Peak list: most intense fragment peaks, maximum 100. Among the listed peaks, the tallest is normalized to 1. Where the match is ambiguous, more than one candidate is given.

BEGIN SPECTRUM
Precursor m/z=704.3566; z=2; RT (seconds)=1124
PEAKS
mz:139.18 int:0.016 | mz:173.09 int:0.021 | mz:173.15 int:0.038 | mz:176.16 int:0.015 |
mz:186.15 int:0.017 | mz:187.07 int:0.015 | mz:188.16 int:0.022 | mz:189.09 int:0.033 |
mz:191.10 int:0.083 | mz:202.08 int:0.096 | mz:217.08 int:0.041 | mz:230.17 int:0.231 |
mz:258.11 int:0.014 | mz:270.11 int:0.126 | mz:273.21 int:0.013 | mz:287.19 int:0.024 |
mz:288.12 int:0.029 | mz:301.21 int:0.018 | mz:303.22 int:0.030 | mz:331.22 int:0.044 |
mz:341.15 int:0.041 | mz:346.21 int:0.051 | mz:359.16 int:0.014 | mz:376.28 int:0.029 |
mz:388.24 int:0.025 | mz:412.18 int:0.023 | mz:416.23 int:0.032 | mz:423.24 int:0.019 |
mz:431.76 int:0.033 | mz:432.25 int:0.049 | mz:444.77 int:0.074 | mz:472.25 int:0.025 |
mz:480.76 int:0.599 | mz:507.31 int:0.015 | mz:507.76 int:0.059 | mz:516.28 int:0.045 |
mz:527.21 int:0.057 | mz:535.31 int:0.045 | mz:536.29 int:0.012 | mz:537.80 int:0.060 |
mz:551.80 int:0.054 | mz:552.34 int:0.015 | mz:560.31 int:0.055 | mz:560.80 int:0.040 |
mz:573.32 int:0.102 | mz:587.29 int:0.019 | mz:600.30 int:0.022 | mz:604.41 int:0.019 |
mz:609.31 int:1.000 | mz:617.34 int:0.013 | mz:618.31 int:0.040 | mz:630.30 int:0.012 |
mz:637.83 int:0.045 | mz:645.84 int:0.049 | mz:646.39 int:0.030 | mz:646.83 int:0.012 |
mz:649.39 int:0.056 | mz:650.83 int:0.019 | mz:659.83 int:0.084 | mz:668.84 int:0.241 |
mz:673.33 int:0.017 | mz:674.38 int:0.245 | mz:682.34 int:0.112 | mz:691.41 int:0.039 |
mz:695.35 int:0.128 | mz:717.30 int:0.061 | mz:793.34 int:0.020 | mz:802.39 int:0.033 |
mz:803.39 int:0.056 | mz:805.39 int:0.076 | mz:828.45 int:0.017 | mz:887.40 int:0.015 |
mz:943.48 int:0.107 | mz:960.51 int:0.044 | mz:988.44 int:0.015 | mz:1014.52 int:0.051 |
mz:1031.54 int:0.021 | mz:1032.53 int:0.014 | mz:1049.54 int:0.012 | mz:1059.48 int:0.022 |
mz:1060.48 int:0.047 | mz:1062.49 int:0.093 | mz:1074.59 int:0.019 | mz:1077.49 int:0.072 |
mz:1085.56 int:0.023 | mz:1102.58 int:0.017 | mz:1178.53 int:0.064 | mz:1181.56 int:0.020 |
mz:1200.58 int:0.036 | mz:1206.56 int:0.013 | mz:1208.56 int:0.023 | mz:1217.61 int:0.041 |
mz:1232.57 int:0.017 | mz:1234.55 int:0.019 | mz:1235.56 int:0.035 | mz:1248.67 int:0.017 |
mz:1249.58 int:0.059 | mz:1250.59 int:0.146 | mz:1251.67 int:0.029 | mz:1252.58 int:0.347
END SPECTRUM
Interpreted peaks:
mz,ion
191.10,y2 +TA
717.30,y8
1077.49,y11 +GFR
331.22,b1 +[TMT6plex]-T
388.24,b2 +G
535.31,b3 +F
691.41,b4 +R
423.24,b6^2+ +PG
960.51,b7 +D
480.76,b7^2+
1031.54,b8 +A
516.28,b8^2+
1102.58,b9 +A
551.80,b9^2+
1217.61,b10 +D
609.31,b10^2+
659.83,b11^2+ +T
173.09,y2-H2O
288.12,y3-H2O
359.16,y4-H2O
1059.48,y11-H2O
674.38,b4-NH3
828.45,b6-NH3
943.48,b7-NH3
472.25,b7-NH3^2+
1014.52,b8-NH3
507.76,b8-NH3^2+
1085.56,b9-NH3
1200.58,b10-NH3
600.30,b10-H2O^2+
650.83,b11-H2O^2+
303.22,a1
507.31,a3
1074.59,a9
695.35,prec-H2O^2+
187.07,internal-DA
189.09,internal-DT-CO
217.08,internal-DT
258.11,internal-DAA
270.11,internal-PGD
341.15,internal-PGDA
412.18,internal-PGDAA
527.21,internal-PGDAAD
230.17,cleaved tag
Call: [TMT6plex]-TGFRPGDAADTA, 99%
Matched intensity: 59% | Backbone bonds with an ion: 10 of 11 | Order taken from the database: P5-G6

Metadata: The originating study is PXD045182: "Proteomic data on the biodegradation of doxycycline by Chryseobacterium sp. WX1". The sample was obtained from Chryseobacterium sp. P567. Recorded for this sample: strain: WX1; material: cells; time: 24 h; medium: doxycycline degradation medium. Enzyme: trypsin. The spectra come from Orbitrap Exploris 480, and fragmentation was by HCD.